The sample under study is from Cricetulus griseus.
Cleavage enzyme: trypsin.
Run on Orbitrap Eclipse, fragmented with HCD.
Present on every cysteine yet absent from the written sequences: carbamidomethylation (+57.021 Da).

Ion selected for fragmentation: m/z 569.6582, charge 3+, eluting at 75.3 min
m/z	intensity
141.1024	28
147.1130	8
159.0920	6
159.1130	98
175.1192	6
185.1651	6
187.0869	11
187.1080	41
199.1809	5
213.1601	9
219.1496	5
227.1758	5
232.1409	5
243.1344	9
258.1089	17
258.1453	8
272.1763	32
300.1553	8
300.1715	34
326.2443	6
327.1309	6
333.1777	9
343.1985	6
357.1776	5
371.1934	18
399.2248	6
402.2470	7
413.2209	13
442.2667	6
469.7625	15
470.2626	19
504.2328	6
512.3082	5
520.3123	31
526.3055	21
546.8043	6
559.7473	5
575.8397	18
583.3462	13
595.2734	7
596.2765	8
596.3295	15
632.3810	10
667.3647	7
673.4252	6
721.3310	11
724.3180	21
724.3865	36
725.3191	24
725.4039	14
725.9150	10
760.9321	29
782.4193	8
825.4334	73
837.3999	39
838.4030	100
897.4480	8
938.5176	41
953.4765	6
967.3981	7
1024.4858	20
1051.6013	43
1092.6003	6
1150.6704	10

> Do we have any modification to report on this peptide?
No, nothing to report.

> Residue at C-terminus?
R (arginine).

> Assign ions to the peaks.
{"175.1192": "y1 +R", "232.1409": "y2 +G", "402.2470": "y4 +GI", "596.3295": "y6 +GH", "667.3647": "y7 +A", "724.3865": "y8 +G", "825.4334": "y9 +T", "413.2209": "y9++", "938.5176": "y10 +I", "469.7625": "y10++", "1051.6013": "y11 +L", "526.3055": "y11++", "1150.6704": "y12 +V", "575.8397": "y12++", "632.3810": "y13++ +L", "760.9321": "y16++ +AGE", "187.1080": "b2 +SV", "258.1453": "b3 +A", "159.1130": "a2", "185.1651": "int(LV-CO)", "199.1809": "int(LI-CO)", "213.1601": "int(LV)", "227.1758": "int(LI)", "243.1344": "int(EL)", "258.1089": "int(AGE)", "300.1553": "int(GEL)", "326.2443": "int(LVL)", "343.1985": "int(ITGA)", "357.1776": "int(VAGE)", "371.1934": "int(AGEL)", "399.2248": "int(GELV)"}

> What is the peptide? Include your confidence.
  SVAGELVLITGAGHGIGR (secure)
Probably co-isolated: LWIEFDGEK, charge 2, m/z 568.79; its peaks: y1 147.1130, b2 300.1715, y3 333.1777, y5 595.2734, y6 724.3180, y7 837.3999